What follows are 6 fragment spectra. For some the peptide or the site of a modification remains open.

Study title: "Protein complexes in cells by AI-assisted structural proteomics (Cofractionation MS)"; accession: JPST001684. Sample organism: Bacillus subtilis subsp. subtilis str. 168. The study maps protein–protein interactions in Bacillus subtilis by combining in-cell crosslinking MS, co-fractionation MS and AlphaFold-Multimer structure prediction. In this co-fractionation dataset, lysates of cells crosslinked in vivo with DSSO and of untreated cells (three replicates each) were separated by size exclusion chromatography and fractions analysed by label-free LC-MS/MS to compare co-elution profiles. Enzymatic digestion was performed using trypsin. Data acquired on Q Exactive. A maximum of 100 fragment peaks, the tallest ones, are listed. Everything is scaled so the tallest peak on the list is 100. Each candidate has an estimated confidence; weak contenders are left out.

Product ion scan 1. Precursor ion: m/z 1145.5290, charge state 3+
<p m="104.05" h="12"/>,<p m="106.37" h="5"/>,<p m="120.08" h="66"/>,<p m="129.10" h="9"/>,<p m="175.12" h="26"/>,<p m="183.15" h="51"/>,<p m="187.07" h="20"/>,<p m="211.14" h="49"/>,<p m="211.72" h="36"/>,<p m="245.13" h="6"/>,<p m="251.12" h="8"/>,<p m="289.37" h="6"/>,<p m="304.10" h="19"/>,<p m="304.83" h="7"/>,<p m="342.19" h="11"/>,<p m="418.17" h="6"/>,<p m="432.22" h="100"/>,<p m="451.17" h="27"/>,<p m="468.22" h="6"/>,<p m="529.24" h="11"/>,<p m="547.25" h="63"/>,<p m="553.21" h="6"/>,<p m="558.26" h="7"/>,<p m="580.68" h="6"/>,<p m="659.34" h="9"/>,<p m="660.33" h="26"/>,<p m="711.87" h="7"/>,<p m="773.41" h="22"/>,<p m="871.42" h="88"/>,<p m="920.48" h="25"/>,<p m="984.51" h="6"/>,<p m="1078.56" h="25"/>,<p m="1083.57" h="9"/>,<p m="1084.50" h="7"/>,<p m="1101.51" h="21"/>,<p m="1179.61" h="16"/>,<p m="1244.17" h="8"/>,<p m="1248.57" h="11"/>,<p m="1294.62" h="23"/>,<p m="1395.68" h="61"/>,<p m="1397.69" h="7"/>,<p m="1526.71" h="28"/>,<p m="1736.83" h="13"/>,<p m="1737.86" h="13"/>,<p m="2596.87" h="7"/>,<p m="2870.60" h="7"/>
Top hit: ETGEVKDQDVFMGDFPIMTDTGTFIIN(deam)GAER
Match confidence: probable
Peak assignments: {"104.05": "Imm-M", "120.08": "Imm-F", "175.12": "y1", "183.15": "internal PI-CO", "187.07": "internal GE", "211.14": "internal PI", "245.13": "internal FP", "304.10": "internal MGD", "342.19": "internal PIM", "432.22": "y4", "451.17": "internal FMGD", "529.24": "y5-H2O", "547.25": "y5", "558.26": "internal PIMTD", "660.33": "y6", "773.41": "y7", "920.48": "y8", "1078.56": "y10", "1101.51": "b10", "1179.61": "y11", "1248.57": "b11", "1294.62": "y12", "1395.68": "y13", "1526.71": "y14"}

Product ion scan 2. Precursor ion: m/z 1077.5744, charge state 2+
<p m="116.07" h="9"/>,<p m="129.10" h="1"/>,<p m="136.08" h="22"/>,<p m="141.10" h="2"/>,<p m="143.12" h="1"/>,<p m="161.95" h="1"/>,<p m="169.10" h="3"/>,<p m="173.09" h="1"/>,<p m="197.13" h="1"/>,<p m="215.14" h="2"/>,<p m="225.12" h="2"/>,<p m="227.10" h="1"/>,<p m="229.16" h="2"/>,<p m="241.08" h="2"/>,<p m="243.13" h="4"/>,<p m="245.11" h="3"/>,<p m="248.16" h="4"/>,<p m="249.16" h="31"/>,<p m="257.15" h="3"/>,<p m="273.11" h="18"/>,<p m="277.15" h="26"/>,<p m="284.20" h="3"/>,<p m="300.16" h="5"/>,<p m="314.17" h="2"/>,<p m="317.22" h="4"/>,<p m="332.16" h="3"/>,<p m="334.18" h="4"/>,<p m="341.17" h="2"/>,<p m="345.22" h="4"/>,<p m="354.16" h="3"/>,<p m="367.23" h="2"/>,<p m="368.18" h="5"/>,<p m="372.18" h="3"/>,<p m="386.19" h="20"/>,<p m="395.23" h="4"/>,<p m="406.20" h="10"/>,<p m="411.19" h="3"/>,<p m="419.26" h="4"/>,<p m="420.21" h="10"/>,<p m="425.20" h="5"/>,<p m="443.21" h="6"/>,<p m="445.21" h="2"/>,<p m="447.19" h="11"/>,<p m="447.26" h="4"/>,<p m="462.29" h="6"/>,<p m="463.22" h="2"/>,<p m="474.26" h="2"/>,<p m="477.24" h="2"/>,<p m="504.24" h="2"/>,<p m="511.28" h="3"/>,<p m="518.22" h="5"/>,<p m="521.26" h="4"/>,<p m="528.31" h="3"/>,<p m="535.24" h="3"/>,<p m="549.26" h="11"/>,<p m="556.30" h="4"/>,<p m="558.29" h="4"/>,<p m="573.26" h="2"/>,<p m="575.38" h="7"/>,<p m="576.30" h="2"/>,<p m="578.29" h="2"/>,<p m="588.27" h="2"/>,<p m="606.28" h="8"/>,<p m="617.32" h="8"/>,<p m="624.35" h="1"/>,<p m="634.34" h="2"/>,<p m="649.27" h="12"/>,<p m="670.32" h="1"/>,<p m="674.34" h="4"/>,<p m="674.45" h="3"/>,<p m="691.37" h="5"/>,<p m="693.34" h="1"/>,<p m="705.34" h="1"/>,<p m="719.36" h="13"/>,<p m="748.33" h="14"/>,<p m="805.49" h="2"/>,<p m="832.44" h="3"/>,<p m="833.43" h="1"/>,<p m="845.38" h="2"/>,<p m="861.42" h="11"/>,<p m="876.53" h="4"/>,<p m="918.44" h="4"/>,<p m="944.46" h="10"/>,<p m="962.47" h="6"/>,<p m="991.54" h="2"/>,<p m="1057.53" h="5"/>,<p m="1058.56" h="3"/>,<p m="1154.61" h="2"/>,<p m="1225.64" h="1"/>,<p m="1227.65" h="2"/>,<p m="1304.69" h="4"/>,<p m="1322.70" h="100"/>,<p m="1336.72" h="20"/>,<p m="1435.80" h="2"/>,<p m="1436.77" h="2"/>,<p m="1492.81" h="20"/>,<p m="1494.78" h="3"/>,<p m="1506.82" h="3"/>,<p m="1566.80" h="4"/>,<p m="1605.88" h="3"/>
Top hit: YIEE(me)LGLPAYDAMVLTLTK
Match confidence: possible
Other possibilities: YIE(me)ELGLPAYDAMVLTLTK [possible]
These differ only in where the modification sits.
Peak assignments under the best match: {"129.10": "y1-H2O", "136.08": "Imm-Y", "141.10": "internal PA-CO", "169.10": "internal PA", "197.13": "internal LT-H2O", "215.14": "internal LT", "225.12": "internal IE-H2O", "229.16": "internal E(me)L-CO", "243.13": "internal IE", "245.11": "internal EE(me)-CO", "248.16": "y2", "249.16": "a2", "257.15": "internal E(me)L", "273.11": "internal EE(me)", "277.15": "b2", "284.20": "internal LGL", "314.17": "internal E(me)LG", "332.16": "internal PAY", "368.18": "internal IEE(me)-H2O", "386.19": "internal IEE(me)", "406.20": "b3", "443.21": "internal EE(me)LG", "447.19": "internal PAYD", "462.29": "y4", "518.22": "internal PAYDA", "521.26": "a4", "549.26": "b4", "575.38": "y5", "649.27": "internal PAYDAM", "674.45": "y6", "691.37": "a6", "719.36": "b6", "805.49": "y7", "832.44": "b7", "876.53": "y8", "991.54": "y9", "1154.61": "y10", "1225.64": "y11", "1304.69": "y12-H2O", "1322.70": "y12", "1435.80": "y13", "1492.81": "y14", "1605.88": "y15"}

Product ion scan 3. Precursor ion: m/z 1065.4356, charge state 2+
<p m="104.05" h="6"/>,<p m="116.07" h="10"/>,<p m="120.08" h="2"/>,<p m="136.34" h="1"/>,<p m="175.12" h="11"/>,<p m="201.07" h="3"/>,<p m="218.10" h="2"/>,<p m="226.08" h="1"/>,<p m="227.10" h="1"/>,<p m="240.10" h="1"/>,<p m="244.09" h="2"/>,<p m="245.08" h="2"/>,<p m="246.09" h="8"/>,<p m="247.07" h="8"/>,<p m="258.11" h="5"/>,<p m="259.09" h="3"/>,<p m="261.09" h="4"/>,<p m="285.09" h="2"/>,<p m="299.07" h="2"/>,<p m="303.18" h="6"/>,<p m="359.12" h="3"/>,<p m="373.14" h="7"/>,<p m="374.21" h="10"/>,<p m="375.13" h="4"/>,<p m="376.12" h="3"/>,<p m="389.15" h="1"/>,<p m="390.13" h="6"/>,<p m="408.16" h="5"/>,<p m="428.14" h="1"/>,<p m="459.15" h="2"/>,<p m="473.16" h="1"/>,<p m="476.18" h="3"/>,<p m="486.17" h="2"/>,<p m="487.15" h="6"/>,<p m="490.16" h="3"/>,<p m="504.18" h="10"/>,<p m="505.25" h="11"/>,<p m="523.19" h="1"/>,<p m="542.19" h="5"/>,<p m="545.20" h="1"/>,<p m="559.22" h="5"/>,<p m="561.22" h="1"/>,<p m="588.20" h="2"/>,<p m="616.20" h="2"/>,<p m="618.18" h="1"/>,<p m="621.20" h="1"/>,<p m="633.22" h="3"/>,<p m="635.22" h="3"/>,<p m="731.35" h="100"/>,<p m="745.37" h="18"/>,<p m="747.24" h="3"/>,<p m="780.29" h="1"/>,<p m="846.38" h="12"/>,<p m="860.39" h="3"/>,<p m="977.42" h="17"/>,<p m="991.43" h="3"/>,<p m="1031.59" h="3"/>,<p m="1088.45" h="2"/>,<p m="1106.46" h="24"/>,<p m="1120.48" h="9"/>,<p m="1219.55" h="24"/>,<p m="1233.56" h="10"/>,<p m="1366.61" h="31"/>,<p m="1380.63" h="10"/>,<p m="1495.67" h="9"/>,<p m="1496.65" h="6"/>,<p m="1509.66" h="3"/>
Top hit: MDE(me)NMEFLEMDPEMAQR
Match confidence: possible
Other possibilities: MD(me)ENMEFLEMDPEMAQR [unlikely]
These differ only in where the modification sits.
Peak assignments under the best match: {"104.05": "Imm-M", "120.08": "Imm-F", "175.12": "y1", "218.10": "internal NM-CO", "227.10": "internal PE", "240.10": "internal E(me)N-H2O", "246.09": "internal NM", "247.07": "b2", "258.11": "internal E(me)N", "259.09": "internal DE(me)", "261.09": "internal ME", "303.18": "y2", "373.14": "internal DE(me)N", "374.21": "y3", "375.13": "internal NME", "376.12": "internal EMD", "389.15": "internal E(me)NM", "390.13": "b3", "408.16": "internal MEF", "476.18": "a4", "486.17": "b4-H2O", "487.15": "b4-NH3", "504.18": "b4", "505.25": "y4", "618.18": "b5-NH3", "635.22": "b5", "731.35": "y6", "747.24": "b6-NH3", "846.38": "y7", "977.42": "y8", "1088.45": "y9-H2O", "1106.46": "y9", "1219.55": "y10", "1366.61": "y11", "1495.67": "y12"}

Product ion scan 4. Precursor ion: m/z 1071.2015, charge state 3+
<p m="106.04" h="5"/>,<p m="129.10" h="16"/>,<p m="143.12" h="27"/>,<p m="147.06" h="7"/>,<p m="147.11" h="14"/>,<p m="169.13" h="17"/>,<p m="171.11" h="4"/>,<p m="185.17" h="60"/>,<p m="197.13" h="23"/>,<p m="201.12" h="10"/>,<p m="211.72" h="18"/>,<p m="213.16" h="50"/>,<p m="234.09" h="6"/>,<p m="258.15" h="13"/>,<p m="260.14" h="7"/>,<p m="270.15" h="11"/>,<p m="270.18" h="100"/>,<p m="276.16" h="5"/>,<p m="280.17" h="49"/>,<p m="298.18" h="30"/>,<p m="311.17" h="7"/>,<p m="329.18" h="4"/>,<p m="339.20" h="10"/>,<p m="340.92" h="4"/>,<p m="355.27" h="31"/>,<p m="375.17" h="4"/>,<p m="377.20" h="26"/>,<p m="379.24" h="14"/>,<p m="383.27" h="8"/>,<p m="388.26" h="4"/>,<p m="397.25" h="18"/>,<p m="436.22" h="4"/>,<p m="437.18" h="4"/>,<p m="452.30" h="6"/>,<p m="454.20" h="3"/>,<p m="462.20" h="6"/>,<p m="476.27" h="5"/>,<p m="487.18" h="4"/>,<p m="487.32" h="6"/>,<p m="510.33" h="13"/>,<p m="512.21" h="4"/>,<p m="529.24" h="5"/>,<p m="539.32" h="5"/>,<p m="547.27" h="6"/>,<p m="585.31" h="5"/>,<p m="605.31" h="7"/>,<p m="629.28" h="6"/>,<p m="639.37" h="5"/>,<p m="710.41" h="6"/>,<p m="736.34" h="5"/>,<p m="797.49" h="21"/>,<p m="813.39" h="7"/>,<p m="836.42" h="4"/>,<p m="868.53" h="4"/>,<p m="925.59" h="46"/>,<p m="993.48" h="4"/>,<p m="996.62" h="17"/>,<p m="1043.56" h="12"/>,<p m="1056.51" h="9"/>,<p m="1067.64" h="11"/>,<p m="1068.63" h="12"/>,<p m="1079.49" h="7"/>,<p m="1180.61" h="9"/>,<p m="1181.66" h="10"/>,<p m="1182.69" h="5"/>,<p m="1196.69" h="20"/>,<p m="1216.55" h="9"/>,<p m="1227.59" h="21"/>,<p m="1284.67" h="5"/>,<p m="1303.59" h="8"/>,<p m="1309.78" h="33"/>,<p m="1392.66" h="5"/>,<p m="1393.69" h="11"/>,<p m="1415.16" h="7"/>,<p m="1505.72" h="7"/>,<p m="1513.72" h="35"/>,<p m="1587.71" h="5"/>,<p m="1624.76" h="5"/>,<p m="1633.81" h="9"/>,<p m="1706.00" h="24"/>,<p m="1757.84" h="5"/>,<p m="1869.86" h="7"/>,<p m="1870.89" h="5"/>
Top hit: VLGISC[+71.0371]ISNAAAGILDQ[+0.9840]PLSHDEVMEVTEK
Match confidence: likely
Other possibilities: VLGISC[+71.0371]ISNAAAGILDQPLSHDEVMEVTEK at M+1 [unlikely]; VLGISC[+71.0371]ISN[+0.9840]AAAGILDQPLSHDEVMEVTEK [unlikely]
Peak assignments under the best match: {"129.10": "y1-H2O", "147.11": "y1", "185.17": "a2", "213.16": "b2", "258.15": "y2-H2O", "270.18": "b3", "276.16": "y2", "280.17": "internal PLS-H2O", "298.18": "internal PLS", "355.27": "a4", "375.17": "internal ISC[+71.0371]", "377.20": "y3", "383.27": "b4", "462.20": "internal SC[+71.0371]IS", "476.27": "y4", "605.31": "y5", "1056.51": "y19^2", "1079.49": "y9", "1216.55": "y10", "1303.59": "y11", "1415.16": "y26^2", "1513.72": "y13", "1624.76": "y14-H2O", "1870.89": "y16"}

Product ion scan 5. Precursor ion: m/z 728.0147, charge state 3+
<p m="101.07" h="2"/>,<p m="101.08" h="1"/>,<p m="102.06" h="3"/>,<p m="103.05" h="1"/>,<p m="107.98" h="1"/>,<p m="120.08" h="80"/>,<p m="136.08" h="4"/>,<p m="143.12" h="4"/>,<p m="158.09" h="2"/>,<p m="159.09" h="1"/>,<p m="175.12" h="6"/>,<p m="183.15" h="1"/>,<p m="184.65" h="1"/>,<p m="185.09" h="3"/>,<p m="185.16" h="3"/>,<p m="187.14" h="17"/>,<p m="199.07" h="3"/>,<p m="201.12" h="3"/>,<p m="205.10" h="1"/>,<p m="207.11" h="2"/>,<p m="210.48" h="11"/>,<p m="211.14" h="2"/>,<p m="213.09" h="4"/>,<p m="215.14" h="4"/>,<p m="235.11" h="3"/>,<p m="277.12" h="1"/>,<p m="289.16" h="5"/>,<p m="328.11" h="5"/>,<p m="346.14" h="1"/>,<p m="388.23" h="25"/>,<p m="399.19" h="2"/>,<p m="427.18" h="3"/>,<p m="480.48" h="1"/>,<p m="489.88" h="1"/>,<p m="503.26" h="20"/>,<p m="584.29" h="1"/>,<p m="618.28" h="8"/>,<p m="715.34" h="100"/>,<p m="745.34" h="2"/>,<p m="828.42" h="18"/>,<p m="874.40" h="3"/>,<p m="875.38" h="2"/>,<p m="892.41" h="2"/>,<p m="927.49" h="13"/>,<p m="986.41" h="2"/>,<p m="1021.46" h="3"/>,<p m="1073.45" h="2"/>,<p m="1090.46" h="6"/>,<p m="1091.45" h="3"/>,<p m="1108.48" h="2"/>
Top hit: TLSNE(me)EGFESFVIPDDVGGR
Match confidence: possible
Other possibilities: TLSNEE(me)GFESFVIPDDVGGR [possible]
These differ only in where the modification sits.
Peak assignments under the best match: {"102.06": "Imm-E", "120.08": "Imm-F", "158.09": "y1-NH3", "175.12": "y1", "183.15": "internal IP-CO", "185.09": "internal PD-CO", "187.14": "a2", "201.12": "internal LS", "205.10": "internal GF", "207.11": "internal SF-CO", "211.14": "internal IP", "213.09": "internal PD", "215.14": "b2", "235.11": "internal SF", "277.12": "internal FE", "289.16": "y3", "328.11": "internal PDD", "388.23": "y4", "399.19": "b4-NH3", "427.18": "internal PDDV", "503.26": "y5", "618.28": "y6", "715.34": "y7", "745.34": "b7", "828.42": "y8", "874.40": "b8-H2O", "875.38": "b8-NH3", "892.41": "b8", "927.49": "y9", "1021.46": "b9", "1090.46": "b10-H2O", "1091.45": "b10-NH3", "1108.48": "b10"}

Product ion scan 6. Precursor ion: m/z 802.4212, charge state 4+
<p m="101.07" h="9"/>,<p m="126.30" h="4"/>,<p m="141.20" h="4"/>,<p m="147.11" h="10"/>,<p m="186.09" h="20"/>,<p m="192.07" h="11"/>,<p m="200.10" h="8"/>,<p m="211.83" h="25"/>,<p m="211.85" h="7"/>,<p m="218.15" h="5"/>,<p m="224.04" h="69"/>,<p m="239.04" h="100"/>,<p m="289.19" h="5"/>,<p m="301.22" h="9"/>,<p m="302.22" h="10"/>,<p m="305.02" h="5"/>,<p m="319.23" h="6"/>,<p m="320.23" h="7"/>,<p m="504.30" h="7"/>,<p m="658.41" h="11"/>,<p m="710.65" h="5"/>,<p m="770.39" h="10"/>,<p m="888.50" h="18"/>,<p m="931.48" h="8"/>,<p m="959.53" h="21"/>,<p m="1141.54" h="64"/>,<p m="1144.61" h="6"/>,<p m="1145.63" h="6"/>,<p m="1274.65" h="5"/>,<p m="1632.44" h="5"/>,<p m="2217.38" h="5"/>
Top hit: RYALPNSEVMIHQPLGGAQGQATEIE(me)IAAK
Match confidence: unlikely
Other possibilities: RYALPNSEVMIHQPLGGAQGQATE(me)IEIAAK [unlikely]
These differ only in where the modification sits.
Peak assignments under the best match: {"101.07": "Imm-Q", "147.11": "y1", "186.09": "internal GGA", "218.15": "y2", "289.19": "y3", "504.30": "b4", "658.41": "y6", "770.39": "b13^2", "888.50": "y8", "931.48": "b8", "959.53": "y9", "1144.61": "y11", "1274.65": "b11"}